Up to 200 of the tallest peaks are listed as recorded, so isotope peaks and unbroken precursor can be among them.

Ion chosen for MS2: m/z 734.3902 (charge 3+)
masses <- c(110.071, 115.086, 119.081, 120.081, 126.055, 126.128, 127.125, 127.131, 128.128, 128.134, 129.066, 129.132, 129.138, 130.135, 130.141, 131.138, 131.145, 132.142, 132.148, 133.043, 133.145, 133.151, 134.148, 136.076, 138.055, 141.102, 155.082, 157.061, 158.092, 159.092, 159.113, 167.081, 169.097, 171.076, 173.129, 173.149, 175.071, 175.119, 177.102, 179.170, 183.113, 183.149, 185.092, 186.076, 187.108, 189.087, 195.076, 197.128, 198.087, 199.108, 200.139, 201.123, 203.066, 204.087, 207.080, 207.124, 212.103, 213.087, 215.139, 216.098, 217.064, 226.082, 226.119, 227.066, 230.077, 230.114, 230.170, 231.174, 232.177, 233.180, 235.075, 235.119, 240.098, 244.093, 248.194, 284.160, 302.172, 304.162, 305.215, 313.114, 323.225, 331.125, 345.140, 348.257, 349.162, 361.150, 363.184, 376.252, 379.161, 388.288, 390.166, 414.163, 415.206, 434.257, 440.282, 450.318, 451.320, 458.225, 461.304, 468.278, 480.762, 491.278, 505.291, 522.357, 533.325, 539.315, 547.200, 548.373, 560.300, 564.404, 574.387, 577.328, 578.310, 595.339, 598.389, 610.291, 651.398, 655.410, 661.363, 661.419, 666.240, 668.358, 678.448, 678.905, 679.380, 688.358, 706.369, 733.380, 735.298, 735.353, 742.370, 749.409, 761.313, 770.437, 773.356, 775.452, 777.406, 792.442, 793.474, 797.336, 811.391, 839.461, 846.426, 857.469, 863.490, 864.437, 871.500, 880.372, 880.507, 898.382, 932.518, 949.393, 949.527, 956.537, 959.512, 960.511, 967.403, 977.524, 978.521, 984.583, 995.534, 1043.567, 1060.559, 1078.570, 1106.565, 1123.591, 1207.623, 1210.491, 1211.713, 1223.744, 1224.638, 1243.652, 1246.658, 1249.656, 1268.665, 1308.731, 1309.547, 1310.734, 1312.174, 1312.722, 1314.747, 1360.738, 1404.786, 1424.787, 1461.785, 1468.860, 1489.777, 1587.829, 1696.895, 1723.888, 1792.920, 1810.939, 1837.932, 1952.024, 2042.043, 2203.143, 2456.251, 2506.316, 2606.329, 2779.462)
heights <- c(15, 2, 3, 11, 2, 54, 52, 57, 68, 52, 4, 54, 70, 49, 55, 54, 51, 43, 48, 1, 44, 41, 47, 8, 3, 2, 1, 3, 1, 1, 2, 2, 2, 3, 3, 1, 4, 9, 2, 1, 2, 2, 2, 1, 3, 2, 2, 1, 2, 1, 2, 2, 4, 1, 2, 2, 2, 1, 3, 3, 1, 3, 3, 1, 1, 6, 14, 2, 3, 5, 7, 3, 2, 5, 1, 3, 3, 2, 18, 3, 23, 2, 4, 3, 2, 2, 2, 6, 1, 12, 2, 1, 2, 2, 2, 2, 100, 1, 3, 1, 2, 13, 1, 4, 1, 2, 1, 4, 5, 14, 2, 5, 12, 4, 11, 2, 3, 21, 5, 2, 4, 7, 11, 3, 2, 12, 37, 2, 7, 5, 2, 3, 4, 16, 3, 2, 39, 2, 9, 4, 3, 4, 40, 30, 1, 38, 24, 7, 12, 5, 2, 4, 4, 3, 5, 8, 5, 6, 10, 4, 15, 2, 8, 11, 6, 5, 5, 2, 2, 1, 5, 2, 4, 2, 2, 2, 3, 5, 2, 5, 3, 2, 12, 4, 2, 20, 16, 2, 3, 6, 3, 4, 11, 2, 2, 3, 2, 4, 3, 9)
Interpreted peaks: 451.320: y1 +K(tmtpro), 564.404: y2 +I, 678.448: y3 +N, 793.474: y4 +D, 880.507: y5 +S, 995.534: y6 +D, 1123.591: y7 +Q, 1224.638: y8 +T, 376.252: b1 +(tmtpro)-A, 491.278: b2 +D, 578.310: b3 +S, 706.369: b4 +Q, 777.406: b5 +A, 864.437: b6 +S, 977.524: b7 +L, 1078.570: b8 +T, 661.419: y3-17, 1106.565: y7-17, 1207.623: y8-17, 560.300: b3-18, 688.358: b4-18, 846.426: b6-18, 959.512: b7-18, 1060.559: b8-18, 348.257: a1, 749.409: a5, 949.527: a7, 173.129: SL-28 internal, 175.071: DS-28 internal, 183.113: SL-18 internal, 197.128: LT-18 internal, 198.087: SQ-18 internal, 201.123: SL internal, 203.066: DS internal, 212.103: TQ-18 internal, 215.139: LT internal, 216.098: SQ internal, 230.077: DN internal, 230.114: TQ internal, 244.093: QD internal, 284.160: SLT-18 internal, 302.172: SLT internal, 313.114: DSQ-18 internal, 331.125: DSQ internal, 345.140: TQD internal, 458.225: LTQD internal, 305.215: intact tag, 126.128: reporter ion, 127.125: reporter ion, 127.131: reporter ion, 128.128: reporter ion, 128.134: reporter ion, 129.132: reporter ion, 129.138: reporter ion, 130.135: reporter ion, 130.141: reporter ion, 131.138: reporter ion, 131.145: reporter ion, 132.142: reporter ion, 132.148: reporter ion, 133.145: reporter ion, 133.151: reporter ion, 134.148: reporter ion
Peptide matches:
- (tmtpro)-ADSQASLTQDSDNIK(tmtpro) (confidence 0.99)
Modified residues: a TMTpro tag on the N-terminus and a TMTpro tag on K15
Elemental formula: C79[13C]14H155N21[15N]4O35
Calculated monoisotopic mass: 2200.1469 Da
Precursor error: +0.9 ppm
Matched intensity: 69%
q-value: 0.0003
Protein match: Nipped-B protein (Nipbl, A0A0G2K0J4)
Position in protein: 551-565
Order not shown by the fragments: none

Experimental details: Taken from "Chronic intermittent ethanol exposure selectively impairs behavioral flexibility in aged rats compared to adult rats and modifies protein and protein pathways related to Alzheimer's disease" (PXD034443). The sample was prepared from Rattus norvegicus. Experimental condition: material: hippocampus; time: young adult (8 weeks old at start); tmt mix: ethanol gavage and water gavage rats; fraction: 15. Protease for the digest: trypsin. Mass spectrometer used: Q Exactive HF.